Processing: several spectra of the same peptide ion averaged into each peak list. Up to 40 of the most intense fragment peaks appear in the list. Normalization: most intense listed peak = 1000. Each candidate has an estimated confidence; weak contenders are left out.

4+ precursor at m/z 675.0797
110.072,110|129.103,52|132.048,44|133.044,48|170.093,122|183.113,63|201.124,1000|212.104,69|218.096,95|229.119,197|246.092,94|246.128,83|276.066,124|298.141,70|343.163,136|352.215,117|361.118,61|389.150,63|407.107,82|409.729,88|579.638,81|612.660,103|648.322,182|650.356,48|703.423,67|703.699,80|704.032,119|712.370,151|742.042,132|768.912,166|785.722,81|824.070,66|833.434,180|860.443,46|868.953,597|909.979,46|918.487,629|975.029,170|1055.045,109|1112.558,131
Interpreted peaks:
* 133.044 = immonium C(cam)
* 201.124 = a2
* 218.096 = int. NM-28
* 229.119 = b2
* 246.092 = int. NM
* 276.066 = int. DC[Carbamidomethyl]
* 343.163 = b3
* 352.215 = y6^2
* 361.118 = int. NMD
* 389.150 = int. DC[Carbamidomethyl]I
* 407.107 = int. MDC[Carbamidomethyl]
* 409.729 = y7^2
* 579.638 = y15^3
* 612.660 = y16^3
* 648.322 = y11^2
* 650.356 = y17^3
* 703.423 = y6
* 703.699 = y18^3
* 704.032 = y18^3+i
* 712.370 = y12^2
* 742.042 = y19^3
* 768.912 = y13^2
* 785.722 = y20^3
* 833.434 = y14^2
* 860.443 = y15-17^2
* 868.953 = y15^2
* 909.979 = y16-17^2
* 918.487 = y16^2
* 975.029 = y17^2
* 1055.045 = y18^2
* 1112.558 = y19^2
Suggested sequence: DLNMDC[Carbamidomethyl]IVAEIKAQYDDIATRSR (confidence 99%)
Mods: carbamidomethylation on C6 | Molecular formula: C112H185N33O40S2 | Cleavages seen: 13 of 22 | Protein's organism: Homo sapiens | Order taken from the database: D1-L2, A13-D16, I18-R23

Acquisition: This sample is of Homo sapiens origin. Fragmentation by HCD.